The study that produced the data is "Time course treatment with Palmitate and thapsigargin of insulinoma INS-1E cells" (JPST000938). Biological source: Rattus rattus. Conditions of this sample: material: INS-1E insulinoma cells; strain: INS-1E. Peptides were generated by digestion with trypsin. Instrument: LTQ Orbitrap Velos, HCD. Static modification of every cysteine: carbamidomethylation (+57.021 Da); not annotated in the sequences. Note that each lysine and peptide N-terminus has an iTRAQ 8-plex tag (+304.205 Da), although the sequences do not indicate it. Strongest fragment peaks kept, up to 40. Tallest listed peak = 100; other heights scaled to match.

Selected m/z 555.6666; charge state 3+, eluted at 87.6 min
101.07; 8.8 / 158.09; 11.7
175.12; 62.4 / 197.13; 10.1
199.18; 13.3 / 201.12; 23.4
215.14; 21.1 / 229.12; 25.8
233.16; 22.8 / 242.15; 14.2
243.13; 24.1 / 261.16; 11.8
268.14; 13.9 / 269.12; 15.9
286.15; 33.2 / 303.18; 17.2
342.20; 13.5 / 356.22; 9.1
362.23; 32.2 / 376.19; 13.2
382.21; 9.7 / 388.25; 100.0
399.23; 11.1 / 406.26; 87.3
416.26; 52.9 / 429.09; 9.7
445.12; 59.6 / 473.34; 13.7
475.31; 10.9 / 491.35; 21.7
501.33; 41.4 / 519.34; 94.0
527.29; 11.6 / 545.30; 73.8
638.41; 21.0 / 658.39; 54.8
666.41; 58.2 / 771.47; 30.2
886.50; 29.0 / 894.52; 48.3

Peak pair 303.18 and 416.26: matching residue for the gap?
Spacing 113.08 -> leucine or isoleucine (L/I), residue mass 113.08.

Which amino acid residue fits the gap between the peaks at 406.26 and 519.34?
The match is leucine or isoleucine (L/I): gap 113.08, residue mass 113.08.

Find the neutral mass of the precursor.
The expression (m/z − 1.00728) × 3 evaluates to 1663.978 Da.

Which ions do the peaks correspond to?
175.12	y1 +R
303.18	y2 +Q
416.26	y3 +L
545.30	y4 +E
658.39	y5 +I
771.47	y6 +L
886.50	y7 +D
406.26	b1 +T
519.34	b2 +I
666.41	b3 +F
894.52	b5 +LD
158.09	y1-NH3
286.15	y2-NH3
399.23	y3-NH3
527.29	y4-H2O
501.33	b2-H2O
491.35	a2
638.41	a3
201.12	internal LD-CO
215.14	internal IE-CO
229.12	internal LD
233.16	internal IF-CO
242.15	internal LQ
243.13	internal IE
261.16	internal IF
342.20	internal LDL
356.22	internal LIE
376.19	internal FLD
101.07	Q immonium

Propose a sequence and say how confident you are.
TIFLDLIELQR (0.99)

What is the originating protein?
Peroxisomal acyl-coenzyme A oxidase 3 (Acox3, Q63448, Rattus norvegicus), residues 372 to 382.

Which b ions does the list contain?
b1, b2, b3 and b5.